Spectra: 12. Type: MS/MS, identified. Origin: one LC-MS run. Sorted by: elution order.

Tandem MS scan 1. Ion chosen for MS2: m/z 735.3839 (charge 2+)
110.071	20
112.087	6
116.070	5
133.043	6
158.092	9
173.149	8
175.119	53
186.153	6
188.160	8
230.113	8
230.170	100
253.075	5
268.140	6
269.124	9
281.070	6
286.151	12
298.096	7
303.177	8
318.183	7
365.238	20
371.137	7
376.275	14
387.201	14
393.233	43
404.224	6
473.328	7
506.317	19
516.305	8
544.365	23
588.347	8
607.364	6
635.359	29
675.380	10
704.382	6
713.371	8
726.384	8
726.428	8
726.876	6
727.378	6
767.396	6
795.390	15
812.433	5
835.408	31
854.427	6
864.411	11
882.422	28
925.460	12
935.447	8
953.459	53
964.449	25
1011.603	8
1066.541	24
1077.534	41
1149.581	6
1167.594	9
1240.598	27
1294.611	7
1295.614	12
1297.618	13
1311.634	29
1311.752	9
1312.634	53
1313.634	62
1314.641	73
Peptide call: [+229.1629]-YLEC[+57.0215]SALTQR 0.99
Annotation:
ion	m/z
imm R-NH3	112.087
imm C(cam)	133.043
y1-NH3	158.092
y1	175.119
int TQ	230.113
whole tag	230.170
y2-NH3	286.151
y2	303.177
a1	365.238
y3-NH3	387.201
b1	393.233
y3	404.224
b2	506.317
y5	588.347
a3	607.364
b3	635.359
y6	675.380
prec-H2O^2	726.384
prec-NH3^2	726.876
prec-NH3^2 isotope	727.378
a4	767.396
b4	795.390
y7	835.408
a5	854.427
b5-H2O	864.411
b5	882.422
a6	925.460
b6-H2O	935.447
b6	953.459
y8	964.449
b7	1066.541
y9	1077.534
b8-H2O	1149.581
b8	1167.594

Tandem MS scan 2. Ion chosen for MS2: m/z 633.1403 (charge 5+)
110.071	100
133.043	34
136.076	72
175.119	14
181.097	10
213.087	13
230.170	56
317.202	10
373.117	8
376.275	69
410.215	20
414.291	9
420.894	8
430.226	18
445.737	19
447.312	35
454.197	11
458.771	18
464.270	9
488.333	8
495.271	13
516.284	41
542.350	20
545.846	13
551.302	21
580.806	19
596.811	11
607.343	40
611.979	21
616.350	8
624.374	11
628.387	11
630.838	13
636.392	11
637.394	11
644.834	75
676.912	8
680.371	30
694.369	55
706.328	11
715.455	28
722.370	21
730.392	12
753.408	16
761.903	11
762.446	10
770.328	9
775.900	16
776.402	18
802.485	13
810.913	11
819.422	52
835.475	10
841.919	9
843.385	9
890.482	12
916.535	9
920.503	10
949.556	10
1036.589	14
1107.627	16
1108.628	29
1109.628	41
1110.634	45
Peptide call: [+229.1629]-ENGVTHPIDYHTTDYVDEIK[+229.1629]K[+229.1629] 0.90
Annotation:
ion	m/z
imm H	110.071
imm Y	136.076
whole tag	230.170
y1	376.275
y4^2	488.333
y5^2	545.846
b9^2	596.811
y7^2	676.912
b5	730.392
y10^2	835.475
Likely also present: [+229.1629]-SFSPLEK[+229.1629], charge 2, m/z 633.38; its peaks: b2 464.270, b3 551.302, y4 715.455, y5 802.485, b6 890.482, y6 949.556

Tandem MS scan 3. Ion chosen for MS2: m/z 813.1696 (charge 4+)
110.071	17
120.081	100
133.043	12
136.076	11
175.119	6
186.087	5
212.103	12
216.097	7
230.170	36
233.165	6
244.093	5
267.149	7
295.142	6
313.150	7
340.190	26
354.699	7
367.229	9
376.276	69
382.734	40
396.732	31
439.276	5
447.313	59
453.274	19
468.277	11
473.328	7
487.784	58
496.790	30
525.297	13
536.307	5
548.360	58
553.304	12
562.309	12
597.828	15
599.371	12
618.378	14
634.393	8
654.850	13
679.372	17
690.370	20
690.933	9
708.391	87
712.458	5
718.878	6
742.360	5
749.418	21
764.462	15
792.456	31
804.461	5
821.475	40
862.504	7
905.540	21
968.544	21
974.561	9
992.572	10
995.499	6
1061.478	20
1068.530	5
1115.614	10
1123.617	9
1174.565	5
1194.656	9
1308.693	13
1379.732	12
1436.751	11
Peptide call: [+229.1629]-HTGPGILSMANAGPNTNGSQFFIC[+57.0215]TAK[+229.1629] 0.99
Annotation:
ion	m/z
imm H	110.071
imm F	120.081
imm C(cam)	133.043
int AN	186.087
int PN	212.103
int NT	216.097
whole tag	230.170
int FF-CO	267.149
int FF	295.142
int PNT	313.150
b5^2	340.190
y4^2	354.699
b1	367.229
y1	376.276
b6^2	396.732
y2	447.313
b7^2	453.274
b2	468.277
b8-H2O^2	487.784
b8^2	496.790
b3	525.297
y3	548.360
b9-H2O^2	553.304
b9^2	562.309
b10^2	597.828
b11^2	654.850
b5	679.372
b12^2	690.370
y4	708.391
b13^2	718.878
a6	764.462
b6	792.456
y5	821.475
b7	905.540
y6	968.544
b8-H2O	974.561
b8	992.572
y7	1115.614
b9	1123.617
b10	1194.656
b11	1308.693
b12	1379.732
b13	1436.751

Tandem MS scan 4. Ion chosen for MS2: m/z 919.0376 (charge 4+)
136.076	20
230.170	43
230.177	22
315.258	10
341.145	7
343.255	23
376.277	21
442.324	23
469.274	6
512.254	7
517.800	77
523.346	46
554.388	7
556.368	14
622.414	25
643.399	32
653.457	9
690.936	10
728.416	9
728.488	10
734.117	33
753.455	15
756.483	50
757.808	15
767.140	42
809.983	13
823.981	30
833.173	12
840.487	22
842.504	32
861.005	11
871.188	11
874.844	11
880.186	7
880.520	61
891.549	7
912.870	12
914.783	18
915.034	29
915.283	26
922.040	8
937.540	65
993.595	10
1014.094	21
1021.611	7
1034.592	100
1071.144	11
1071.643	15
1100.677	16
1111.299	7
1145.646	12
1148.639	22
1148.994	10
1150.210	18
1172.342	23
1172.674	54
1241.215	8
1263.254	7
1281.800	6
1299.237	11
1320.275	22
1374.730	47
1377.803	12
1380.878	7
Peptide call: [+229.1629]-LVNSLYPEGSK[+229.1629]PVK[+229.1629]VPENPPSMVFK[+229.1629] 0.99
Annotation:
ion	m/z
imm Y	136.076
whole tag	230.170
a1	315.258
int PEN	341.145
b1	343.255
y1	376.277
b2	442.324
y6^2	469.274
int PPSMV	512.254
y7^2	517.800
y2	523.346
int K[+229.1629]PV	554.388
b3	556.368
y3	622.414
b4	643.399
int PVK[+229.1629]V	653.457
int PEGSK[+229.1629]	728.416
a5	728.488
b14^3	734.117
y4	753.455
b5	756.483
b15^3	767.140
b11^2	823.981
y5	840.487
b17^3	842.504
b18^3	880.520
b19^3	912.870
prec-NH3^4	914.783
prec-NH3^4 isotope	915.034
prec-NH3^4 2nd isotope	915.283
b13^2	922.040
y6	937.540
y14^2	1014.094
y7	1034.592
b14^2	1100.677
b8	1145.646
y8	1148.639
b15^2	1150.210
b17^2	1263.254
b18^2	1320.275
y10	1374.730
y19^2	1377.803

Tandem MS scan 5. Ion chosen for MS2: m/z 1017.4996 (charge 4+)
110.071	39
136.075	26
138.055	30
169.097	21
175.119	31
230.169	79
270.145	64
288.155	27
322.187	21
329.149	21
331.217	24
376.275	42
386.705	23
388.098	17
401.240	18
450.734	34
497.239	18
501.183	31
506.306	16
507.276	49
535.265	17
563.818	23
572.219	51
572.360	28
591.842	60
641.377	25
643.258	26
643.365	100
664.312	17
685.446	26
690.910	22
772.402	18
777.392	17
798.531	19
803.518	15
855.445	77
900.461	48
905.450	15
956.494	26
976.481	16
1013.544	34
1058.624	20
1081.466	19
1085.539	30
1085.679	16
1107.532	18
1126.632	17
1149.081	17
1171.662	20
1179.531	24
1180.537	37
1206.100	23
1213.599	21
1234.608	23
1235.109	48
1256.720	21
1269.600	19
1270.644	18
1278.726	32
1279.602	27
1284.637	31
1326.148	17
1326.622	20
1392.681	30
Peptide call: [+229.1629]-TPSQEQLLAEALAAARGEDDDGVSEAQETPDHAIFR 0.90
Annotation:
ion	m/z
imm H	110.071
y1	175.119
whole tag	230.169
y2	322.187
b1	331.217
y4	506.306
b4	643.365
b5	772.402
y7	855.445
b6	900.461
y8	956.494
b7	1013.544
y9	1085.539
b8	1126.632
b21^2	1206.100
y10	1213.599
b22^2	1234.608
b22^2 isotope	1235.109
y11	1284.637
y25-H2O^2	1326.622

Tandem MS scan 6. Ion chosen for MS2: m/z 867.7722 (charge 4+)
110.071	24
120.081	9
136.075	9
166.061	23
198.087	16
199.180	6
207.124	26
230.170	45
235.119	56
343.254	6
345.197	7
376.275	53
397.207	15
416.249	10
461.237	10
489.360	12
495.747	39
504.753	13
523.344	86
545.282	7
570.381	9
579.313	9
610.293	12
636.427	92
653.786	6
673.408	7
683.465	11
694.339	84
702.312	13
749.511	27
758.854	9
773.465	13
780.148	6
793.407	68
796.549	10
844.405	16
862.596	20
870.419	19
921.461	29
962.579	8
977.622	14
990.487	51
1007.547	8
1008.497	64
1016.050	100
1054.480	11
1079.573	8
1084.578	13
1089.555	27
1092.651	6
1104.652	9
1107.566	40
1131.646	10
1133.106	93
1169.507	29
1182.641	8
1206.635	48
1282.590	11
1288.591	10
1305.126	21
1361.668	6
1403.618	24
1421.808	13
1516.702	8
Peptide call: [+229.1629]-LNIIIVAEGAIDK[+229.1629]NGK[+229.1629]PITSEDIK[+229.1629] 0.90
Annotation:
ion	m/z
whole tag	230.170
b1	343.254
y1	376.275
y2	489.360
b3	570.381
b4	683.465
y10^2	773.465
b5	796.549
y8	1131.646
Likely also present: [+229.1629]-WYDVQSVVPHPGSRPDSLEDDLILFK[+229.1629], charge 4, m/z 868.46; its peaks: y2 523.344, b2 579.313, y3 636.427, b3 694.339, y4 749.511, b4 793.407, y5 862.596, b5 921.461, y6 977.622, b6 1008.497, y7 1092.651, b7 1107.566, b8 1206.635, y10 1421.808

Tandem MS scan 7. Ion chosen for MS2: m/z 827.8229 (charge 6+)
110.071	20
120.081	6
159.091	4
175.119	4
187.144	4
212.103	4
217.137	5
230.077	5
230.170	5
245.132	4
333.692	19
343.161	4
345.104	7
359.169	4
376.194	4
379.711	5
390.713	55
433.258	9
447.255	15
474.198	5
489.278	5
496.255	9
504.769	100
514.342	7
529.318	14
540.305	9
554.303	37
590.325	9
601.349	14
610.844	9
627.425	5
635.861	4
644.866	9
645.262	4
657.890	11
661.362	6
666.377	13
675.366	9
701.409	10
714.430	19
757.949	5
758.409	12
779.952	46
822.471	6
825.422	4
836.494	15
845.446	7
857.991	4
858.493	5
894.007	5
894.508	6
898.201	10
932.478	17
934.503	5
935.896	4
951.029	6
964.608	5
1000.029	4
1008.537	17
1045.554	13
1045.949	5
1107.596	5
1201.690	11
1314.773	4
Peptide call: [+229.1629]-K[+229.1629]EGNASGVSLLEALDTILPPTRPTDK[+229.1629]PLRLPLQDVYK[+229.1629] 0.90
Annotation:
ion	m/z
whole tag	230.170
y6-NH3^2	489.278
b8^2	601.349
b9-H2O^2	635.861
b9^2	644.866
b10^2	701.409
b11^2	757.949
b12^2	822.471
b13^2	857.991
b13^2 isotope	858.493
y19^3	898.201
y20^3	935.896
y12^2	964.608
b8	1201.690

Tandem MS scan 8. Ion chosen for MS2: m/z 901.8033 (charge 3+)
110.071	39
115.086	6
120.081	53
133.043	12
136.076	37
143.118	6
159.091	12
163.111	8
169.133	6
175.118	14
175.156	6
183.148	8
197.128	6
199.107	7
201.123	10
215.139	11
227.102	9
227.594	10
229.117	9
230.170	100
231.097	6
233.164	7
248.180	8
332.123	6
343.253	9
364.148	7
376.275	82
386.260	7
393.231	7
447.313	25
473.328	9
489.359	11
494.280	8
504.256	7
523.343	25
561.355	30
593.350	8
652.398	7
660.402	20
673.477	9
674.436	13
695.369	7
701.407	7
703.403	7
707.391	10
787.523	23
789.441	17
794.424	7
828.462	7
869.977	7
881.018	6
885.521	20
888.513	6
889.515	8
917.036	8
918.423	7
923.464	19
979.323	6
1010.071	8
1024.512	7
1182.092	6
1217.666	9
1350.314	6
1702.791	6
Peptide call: [+229.1629]-YTVGGSETFDSLTDLVEHFK[+229.1629] 0.99
Annotation:
ion	m/z
imm H	110.071
imm F	120.081
imm Y	136.076
int LT-H2O	197.128
int TV	201.123
int LT	215.139
int DL	229.117
whole tag	230.170
int ET	231.097
int TFD	364.148
y1	376.275
b1	393.231
b2	494.280
y2	523.343
b3	593.350
y3	660.402
b5	707.391
y4	789.441
b6	794.424
y5	888.513
b7	923.464
b8	1024.512
y8	1217.666
b14	1702.791

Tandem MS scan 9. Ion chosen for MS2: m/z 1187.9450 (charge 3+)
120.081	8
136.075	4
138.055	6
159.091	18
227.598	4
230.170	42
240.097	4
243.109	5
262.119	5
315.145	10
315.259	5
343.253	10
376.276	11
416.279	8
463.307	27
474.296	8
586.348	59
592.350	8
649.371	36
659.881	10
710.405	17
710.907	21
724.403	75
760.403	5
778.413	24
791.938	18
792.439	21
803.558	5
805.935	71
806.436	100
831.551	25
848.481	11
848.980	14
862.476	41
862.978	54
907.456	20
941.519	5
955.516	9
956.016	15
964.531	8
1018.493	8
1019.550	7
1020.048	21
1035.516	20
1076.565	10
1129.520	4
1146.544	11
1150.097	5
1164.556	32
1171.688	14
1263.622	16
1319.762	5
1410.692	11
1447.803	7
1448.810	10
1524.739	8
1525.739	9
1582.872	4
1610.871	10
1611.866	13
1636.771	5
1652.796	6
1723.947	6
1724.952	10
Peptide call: [+229.1629]-IMK[+229.1629]PQDFEYIWQNFVEQEEGESK[+229.1629] 0.99
Annotation:
ion	m/z
imm F	120.081
imm Y	136.075
imm W	159.091
whole tag	230.170
int QN	243.109
int NF	262.119
int WQ	315.145
a1	315.259
b1	343.253
y1	376.276
b3^2	416.279
y2	463.307
b2	474.296
b6^2	586.348
y3	592.350
y4	649.371
b7^2	659.881
b8^2	724.403
y5-H2O	760.403
y5	778.413
a3	803.558
b9^2	805.935
b9^2 isotope	806.436
b3	831.551
b10^2	862.476
b10^2 isotope	862.978
y6	907.456
b11^2	955.516
b11^2 isotope	956.016
y7-NH3	1018.493
b12^2	1019.550
y7	1035.516
b13^2	1076.565
y8-H2O	1146.544
b14^2	1150.097
y8	1164.556
b6	1171.688
y9	1263.622
y10	1410.692
b8	1447.803
b8 isotope	1448.810
y11	1524.739
y11 isotope	1525.739
a9	1582.872
b9	1610.871
b9 isotope	1611.866
y12	1652.796
b10	1723.947
b10 isotope	1724.952

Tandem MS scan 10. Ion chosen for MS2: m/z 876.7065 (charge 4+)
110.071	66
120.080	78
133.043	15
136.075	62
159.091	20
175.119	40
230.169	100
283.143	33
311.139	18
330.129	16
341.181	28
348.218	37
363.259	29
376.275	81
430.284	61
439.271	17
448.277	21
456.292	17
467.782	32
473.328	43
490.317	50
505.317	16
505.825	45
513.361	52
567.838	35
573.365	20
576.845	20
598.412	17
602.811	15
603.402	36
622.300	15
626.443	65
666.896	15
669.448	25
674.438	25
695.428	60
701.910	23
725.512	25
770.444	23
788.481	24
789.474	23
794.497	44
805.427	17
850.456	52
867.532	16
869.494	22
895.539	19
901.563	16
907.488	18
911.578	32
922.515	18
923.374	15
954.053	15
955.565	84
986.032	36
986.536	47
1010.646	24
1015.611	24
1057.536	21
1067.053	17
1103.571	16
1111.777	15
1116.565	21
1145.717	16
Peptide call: [+229.1629]-VAILVDDMADTC[+57.0215]GTIC[+57.0215]HAADK[+229.1629]LLSAGATR 0.90
Annotation:
ion	m/z
imm H	110.071
imm C(cam)	133.043
y1	175.119
whole tag	230.169
int VDD	330.129
b3	513.361
y9^2	573.365
b4	626.443
y12^2	701.910
b5	725.512
y13^2	770.444
y14^2	850.456
b7	955.565
y17^2	986.032
y17^2 isotope	986.536
y18-NH3^2	1057.536
y19^2	1116.565
y9	1145.717

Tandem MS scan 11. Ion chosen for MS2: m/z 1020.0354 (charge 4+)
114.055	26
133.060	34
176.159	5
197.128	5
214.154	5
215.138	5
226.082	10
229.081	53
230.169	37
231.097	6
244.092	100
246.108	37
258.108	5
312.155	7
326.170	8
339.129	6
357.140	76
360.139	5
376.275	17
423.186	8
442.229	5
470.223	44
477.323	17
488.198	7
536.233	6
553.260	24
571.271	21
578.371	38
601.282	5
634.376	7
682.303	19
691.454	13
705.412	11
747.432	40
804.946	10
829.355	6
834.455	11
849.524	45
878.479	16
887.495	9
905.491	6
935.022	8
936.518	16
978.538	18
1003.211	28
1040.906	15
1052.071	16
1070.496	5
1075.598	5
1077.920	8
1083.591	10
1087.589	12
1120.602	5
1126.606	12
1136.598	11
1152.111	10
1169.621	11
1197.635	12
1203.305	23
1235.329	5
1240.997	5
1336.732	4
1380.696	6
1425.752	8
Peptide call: [+42.0106]-ADQLTEEQIAEFK[+229.1629]EAFSLFDK[+229.1629]DGDGTITTK[+229.1629] 0.99
Annotation:
ion	m/z
b1	114.055
int LT-H2O	197.128
int LT	215.138
b2	229.081
whole tag	230.169
int TE	231.097
int DQ	244.092
int EQ	258.108
b3-H2O	339.129
b3	357.140
int TEE	360.139
y1	376.275
a4	442.229
b4	470.223
y2	477.323
int TEEQ	488.198
b5-H2O	553.260
b5	571.271
y3	578.371
int EFK[+229.1629]	634.376
b6-H2O	682.303
y4	691.454
int AEFK[+229.1629]	705.412
y10^2	747.432
y11^2	804.946
b7	829.355
y6	849.524
y12^2	878.479
y18^3	887.495
y13^2	935.022
y19^3	936.518
y14^2	978.538
y21^3	1003.211
y22^3	1040.906
y15^2	1052.071
b9	1070.496
y23^3	1083.591
y16^2	1087.589
y24^3	1126.606
y9	1136.598
y17^2	1152.111
y25^3	1169.621
y26^3	1203.305
y27^3	1240.997

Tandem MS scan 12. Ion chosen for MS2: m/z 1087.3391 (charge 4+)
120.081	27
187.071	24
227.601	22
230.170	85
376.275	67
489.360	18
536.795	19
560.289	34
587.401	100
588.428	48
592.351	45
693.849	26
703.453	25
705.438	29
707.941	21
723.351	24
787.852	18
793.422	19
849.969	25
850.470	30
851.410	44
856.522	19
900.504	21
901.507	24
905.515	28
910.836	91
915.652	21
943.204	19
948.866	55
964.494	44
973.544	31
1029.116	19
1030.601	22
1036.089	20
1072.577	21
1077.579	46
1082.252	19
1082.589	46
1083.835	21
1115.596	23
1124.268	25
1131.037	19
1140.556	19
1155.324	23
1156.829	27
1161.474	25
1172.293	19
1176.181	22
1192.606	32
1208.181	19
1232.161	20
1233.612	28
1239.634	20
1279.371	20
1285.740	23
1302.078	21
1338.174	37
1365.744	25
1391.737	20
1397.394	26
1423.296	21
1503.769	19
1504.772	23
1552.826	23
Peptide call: [+229.1629]-MLAEDELRDAVLLVFANK[+229.1629]QDLPNAMNAAEITDK[+229.1629] 0.90
Annotation:
ion	m/z
imm F	120.081
whole tag	230.170
y1	376.275
y8-H2O^2	536.795
y3	592.351
y4	705.438
b12^2	793.422
b13^2	849.969
b13^2 isotope	850.470
y6	905.515
b20^3	910.836
y8-H2O	1072.577
b26^3	1124.268
b20^2	1365.744
y12	1503.769
y12 isotope	1504.772

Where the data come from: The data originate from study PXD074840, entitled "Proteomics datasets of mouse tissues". The sample material stems from Mus musculus. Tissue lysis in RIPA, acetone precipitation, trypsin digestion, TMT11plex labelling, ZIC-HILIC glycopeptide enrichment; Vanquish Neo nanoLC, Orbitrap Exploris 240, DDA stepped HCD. Conditions of this sample: strain: C57BL/6N; sex: male and female mixed in TMT set. Digestion: trypsin. The fragmentation method was HCD, and the measurements were made on Orbitrap Exploris 240.